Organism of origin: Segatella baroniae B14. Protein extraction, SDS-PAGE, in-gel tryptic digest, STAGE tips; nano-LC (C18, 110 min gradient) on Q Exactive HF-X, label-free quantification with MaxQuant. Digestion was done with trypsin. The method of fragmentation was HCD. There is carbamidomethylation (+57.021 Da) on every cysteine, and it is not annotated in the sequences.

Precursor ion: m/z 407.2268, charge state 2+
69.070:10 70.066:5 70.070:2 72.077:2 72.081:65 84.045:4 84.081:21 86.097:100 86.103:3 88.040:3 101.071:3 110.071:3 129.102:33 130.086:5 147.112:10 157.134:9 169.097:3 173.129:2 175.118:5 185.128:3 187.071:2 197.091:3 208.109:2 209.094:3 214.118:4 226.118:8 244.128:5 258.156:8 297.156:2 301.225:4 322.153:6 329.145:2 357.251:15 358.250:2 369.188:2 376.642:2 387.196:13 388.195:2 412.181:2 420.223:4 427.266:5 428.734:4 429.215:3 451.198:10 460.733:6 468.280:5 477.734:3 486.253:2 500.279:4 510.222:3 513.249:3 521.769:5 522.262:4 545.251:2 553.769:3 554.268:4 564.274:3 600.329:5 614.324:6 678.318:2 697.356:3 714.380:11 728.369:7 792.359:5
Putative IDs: {"VNDQPIK": 0.99}
Chemical formula: C35H60N10O12
Calculated mass: 812.4392 Da
Mass error: -0.2 ppm
Intensity explained: 63%
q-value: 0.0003
From protein: Probable periplasmic serine endoprotease DegP-like (htrA, D8DWJ3)
Residues the ladder does not order: none
Assignments: 86.097 [immonium L/I] | 72.081 [immonium V] | 129.102 [y1-H2O] | 84.081 [immonium K-NH3] | 357.251 [y3] | 714.380 [y6] | 147.112 [y1] | 226.118 [internal-QP] | 130.086 [y1-NH3] | 70.066 [immonium P] | 600.329 [y5] | 468.280 [y4-NH3] | 554.268 [b5] | 84.045 [immonium Q-NH3] | 214.118 [b2] | 697.356 [y6-NH3] | 88.040 [immonium D] | 197.091 [b2-NH3] | 101.071 [immonium Q] | 329.145 [b3]